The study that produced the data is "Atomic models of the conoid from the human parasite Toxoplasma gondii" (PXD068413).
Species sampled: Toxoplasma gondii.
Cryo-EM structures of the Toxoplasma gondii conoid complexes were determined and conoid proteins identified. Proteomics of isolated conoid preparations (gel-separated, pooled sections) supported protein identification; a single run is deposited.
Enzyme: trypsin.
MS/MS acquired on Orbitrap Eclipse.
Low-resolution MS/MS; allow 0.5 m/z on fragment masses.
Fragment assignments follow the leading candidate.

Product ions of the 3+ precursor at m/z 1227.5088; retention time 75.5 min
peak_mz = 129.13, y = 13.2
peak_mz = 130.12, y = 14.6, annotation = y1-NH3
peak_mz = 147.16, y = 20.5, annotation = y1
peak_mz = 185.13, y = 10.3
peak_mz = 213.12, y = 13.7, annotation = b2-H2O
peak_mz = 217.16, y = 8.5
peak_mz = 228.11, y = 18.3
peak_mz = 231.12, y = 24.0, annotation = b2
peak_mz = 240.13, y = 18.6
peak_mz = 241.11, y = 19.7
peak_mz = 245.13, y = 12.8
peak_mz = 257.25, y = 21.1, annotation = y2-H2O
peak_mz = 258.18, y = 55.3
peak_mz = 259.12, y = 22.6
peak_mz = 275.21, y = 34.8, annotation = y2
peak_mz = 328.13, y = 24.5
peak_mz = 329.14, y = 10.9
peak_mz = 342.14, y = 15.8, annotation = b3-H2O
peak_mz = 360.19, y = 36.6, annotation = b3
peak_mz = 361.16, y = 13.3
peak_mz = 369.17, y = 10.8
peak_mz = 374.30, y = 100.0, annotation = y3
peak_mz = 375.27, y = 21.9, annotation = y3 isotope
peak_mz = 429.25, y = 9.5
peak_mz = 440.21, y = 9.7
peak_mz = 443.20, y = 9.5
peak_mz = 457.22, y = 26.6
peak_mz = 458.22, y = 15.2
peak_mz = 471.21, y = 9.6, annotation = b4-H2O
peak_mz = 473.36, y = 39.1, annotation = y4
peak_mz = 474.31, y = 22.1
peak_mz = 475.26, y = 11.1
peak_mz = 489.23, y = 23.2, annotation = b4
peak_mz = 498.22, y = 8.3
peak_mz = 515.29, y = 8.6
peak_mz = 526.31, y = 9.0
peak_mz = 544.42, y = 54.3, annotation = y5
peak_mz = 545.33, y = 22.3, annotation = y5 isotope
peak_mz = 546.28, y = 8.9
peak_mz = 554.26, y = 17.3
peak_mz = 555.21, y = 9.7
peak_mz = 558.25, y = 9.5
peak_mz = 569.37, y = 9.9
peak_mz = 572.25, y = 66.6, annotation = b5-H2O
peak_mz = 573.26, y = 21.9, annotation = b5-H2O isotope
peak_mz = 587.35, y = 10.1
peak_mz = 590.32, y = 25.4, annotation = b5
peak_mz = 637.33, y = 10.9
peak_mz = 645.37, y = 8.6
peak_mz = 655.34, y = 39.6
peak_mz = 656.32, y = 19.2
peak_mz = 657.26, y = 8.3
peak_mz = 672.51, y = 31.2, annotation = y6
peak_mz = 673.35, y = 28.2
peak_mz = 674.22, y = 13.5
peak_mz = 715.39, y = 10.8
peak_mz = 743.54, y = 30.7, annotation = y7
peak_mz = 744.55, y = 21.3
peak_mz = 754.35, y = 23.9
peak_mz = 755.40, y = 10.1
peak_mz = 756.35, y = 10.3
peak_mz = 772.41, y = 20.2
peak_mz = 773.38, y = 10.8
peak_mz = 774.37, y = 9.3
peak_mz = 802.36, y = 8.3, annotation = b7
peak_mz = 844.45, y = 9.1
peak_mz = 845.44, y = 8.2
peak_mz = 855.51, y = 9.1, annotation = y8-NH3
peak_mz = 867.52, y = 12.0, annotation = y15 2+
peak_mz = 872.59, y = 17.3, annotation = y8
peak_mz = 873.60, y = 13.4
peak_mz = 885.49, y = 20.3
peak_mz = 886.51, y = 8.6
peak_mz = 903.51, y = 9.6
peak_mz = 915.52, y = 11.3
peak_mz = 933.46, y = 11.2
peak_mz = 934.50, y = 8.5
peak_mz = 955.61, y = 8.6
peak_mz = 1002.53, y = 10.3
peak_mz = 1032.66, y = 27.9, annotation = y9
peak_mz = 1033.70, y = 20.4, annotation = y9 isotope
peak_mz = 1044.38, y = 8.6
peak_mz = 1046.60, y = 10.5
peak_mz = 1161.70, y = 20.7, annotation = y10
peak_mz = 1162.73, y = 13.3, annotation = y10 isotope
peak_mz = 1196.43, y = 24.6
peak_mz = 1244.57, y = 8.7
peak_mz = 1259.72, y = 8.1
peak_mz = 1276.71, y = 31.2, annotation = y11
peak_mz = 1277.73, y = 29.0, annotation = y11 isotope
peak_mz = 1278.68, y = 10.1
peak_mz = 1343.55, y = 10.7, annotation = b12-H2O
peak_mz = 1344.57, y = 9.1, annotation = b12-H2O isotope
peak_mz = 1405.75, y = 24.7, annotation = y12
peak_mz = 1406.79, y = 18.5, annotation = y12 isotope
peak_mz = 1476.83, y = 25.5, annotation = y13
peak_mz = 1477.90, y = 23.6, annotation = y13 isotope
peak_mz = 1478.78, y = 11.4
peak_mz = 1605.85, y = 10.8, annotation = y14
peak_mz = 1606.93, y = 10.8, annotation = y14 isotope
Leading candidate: DDEETPDDEDTVLSEQEQEAEDEC[Carbamidomethyl]EAQAVVQK - almost certain, 99%
Mods: carbamidomethylation on C24
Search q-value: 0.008
Observed mass: 3679.505 Da
Peptide ends: one end was not made by the enzyme
Order not shown by the fragments: P6-D7, D8-E17